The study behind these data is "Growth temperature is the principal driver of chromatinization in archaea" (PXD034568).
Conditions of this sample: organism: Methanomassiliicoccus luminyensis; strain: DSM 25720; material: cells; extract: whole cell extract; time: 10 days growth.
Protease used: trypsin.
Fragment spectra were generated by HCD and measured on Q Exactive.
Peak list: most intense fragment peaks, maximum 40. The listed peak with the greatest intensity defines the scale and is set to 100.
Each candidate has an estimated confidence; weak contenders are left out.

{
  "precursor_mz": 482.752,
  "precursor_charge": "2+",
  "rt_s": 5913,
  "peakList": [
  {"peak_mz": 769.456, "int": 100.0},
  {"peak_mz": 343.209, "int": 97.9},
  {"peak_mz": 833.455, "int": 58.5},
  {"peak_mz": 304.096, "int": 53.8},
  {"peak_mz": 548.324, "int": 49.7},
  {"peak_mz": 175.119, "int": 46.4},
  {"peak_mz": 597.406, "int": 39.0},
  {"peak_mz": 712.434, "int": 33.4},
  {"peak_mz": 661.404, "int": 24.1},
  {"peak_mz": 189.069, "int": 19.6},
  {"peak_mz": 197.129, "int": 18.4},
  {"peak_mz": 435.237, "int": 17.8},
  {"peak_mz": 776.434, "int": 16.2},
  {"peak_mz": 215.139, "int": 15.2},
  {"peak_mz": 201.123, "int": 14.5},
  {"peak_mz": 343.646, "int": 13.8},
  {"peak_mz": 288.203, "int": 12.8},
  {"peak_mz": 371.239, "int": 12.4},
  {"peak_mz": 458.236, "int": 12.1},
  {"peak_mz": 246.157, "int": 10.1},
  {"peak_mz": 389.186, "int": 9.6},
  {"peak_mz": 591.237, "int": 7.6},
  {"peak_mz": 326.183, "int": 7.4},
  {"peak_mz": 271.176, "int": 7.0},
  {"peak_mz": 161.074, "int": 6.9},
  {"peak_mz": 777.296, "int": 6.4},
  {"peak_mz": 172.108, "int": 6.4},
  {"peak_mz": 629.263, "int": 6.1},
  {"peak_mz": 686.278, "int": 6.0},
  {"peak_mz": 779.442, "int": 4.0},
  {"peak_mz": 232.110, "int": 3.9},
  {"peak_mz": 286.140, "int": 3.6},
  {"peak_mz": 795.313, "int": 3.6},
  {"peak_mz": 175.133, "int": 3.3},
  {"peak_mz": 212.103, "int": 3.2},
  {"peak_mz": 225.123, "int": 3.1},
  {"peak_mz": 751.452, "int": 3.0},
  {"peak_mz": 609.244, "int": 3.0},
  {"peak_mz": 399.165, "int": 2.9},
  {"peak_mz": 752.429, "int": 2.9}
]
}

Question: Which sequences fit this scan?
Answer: MGDILM[Oxidation]LR
Estimated confidence: 99%
Alternative assignments: none in contention

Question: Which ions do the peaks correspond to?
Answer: 161.074 [a2], 175.119 [y1], 189.069 [b2], 271.176 [y2-NH3], 286.140 [int GDI], 288.203 [y2], 304.096 [b3], 371.239 [y3-CH4SO], 399.165 [b4-H2O], 435.237 [y3], 548.324 [y4], 597.406 [y5-CH4SO], 661.404 [y5], 712.434 [y6-CH4SO], 769.456 [y7-CH4SO], 776.434 [y6], 833.455 [y7]

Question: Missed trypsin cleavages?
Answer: Zero.

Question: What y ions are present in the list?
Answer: y1, y2, y3, y4, y5, y6 and y7.

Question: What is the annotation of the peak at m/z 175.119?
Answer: The peak at m/z 175.119 is y1: the last residue (R), charge 1+.